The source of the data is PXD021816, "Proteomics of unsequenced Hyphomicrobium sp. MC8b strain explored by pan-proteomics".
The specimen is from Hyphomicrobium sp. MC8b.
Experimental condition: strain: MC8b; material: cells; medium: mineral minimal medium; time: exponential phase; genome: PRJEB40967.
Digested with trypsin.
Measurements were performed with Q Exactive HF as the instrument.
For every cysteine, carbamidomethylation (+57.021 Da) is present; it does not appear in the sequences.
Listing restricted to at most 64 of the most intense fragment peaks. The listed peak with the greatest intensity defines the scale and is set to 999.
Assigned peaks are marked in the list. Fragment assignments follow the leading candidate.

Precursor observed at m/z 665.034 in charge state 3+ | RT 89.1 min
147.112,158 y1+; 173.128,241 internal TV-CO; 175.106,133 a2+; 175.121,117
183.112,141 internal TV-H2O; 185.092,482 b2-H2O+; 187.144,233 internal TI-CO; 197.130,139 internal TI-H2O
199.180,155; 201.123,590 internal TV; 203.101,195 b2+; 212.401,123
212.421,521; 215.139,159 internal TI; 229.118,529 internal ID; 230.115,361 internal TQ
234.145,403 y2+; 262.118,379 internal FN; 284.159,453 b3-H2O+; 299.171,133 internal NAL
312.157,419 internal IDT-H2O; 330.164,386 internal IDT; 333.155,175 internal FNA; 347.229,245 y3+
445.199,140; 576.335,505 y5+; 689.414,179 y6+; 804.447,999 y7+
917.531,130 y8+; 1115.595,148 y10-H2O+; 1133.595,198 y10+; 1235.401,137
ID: TTVFNALIDTIDLTQLSK, 99%
PTMs: none; Elemental formula: C89H149N21O30; Share of listed intensity explained: 87%; Cleavages seen: 9 of 17; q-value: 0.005